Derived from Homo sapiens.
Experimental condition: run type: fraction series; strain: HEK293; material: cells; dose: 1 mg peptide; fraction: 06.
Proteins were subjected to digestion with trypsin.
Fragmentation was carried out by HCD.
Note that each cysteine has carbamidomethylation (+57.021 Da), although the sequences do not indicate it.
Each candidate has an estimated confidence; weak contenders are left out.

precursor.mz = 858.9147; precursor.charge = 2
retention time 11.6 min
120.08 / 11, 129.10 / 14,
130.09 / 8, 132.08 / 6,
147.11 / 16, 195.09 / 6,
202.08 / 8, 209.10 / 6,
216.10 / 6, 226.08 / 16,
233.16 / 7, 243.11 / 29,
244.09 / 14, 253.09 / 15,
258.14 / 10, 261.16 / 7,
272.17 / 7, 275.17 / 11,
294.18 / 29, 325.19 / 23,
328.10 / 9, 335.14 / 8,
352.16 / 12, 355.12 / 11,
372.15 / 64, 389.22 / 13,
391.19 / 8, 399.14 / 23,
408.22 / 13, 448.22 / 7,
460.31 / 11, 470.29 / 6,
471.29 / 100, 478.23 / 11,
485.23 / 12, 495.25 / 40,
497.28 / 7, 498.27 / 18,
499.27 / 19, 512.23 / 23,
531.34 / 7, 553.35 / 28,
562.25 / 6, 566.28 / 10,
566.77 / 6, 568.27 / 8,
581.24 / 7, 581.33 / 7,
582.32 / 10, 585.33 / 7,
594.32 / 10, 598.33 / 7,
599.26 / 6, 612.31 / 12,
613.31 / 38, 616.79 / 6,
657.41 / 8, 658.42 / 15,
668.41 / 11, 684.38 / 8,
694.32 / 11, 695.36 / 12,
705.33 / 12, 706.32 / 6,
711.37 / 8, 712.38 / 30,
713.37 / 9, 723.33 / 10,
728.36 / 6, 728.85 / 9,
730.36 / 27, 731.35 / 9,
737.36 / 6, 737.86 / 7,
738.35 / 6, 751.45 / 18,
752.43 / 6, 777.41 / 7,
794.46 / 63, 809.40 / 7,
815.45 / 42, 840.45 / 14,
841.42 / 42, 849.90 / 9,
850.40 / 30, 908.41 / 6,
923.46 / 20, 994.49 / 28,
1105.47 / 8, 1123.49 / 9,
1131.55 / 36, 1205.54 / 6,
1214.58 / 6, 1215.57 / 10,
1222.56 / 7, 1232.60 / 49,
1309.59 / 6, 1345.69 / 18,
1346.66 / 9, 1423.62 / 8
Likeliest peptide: NQQ(+0.98)ITHANNTVSNFK (confidence 0.75); else NQ(+0.98)QITHANNTVSNFK (confidence 0.15); else N(+0.98)QQITHANNTVSNFK (confidence 0.10)
The peaks do not settle the modification site.
Protein match: Heat shock protein 105 kDa (HSPH1, Q92598)
Residues: 54-68
Organism: Homo sapiens
Observed mass: 1715.815 Da
Marked peaks for the first candidate: {"120.08": "immonium F", "129.10": "y1-H2O", "130.09": "y1-NH3", "147.11": "y1", "226.08": "b2-NH3", "243.11": "b2", "294.18": "y2", "355.12": "b3-NH3", "372.15": "b3", "391.19": "y3-NH3", "408.22": "y3", "478.23": "y4-NH3", "485.23": "b4", "495.25": "y4", "562.25": "b10^2", "566.28": "y10^2", "568.27": "b5-H2O", "594.32": "y5", "616.79": "y11^2", "705.33": "b6-H2O", "706.32": "b6-NH3", "723.33": "b6", "728.85": "y13-H2O^2", "737.86": "y13^2", "849.90": "p-H2O^2", "850.40": "p-NH3^2", "908.41": "b8", "923.46": "y8", "994.49": "y9", "1123.49": "b10", "1131.55": "y10", "1205.54": "b11-NH3", "1214.58": "y11-H2O", "1215.57": "y11-NH3", "1222.56": "b11", "1232.60": "y11", "1345.69": "y12"}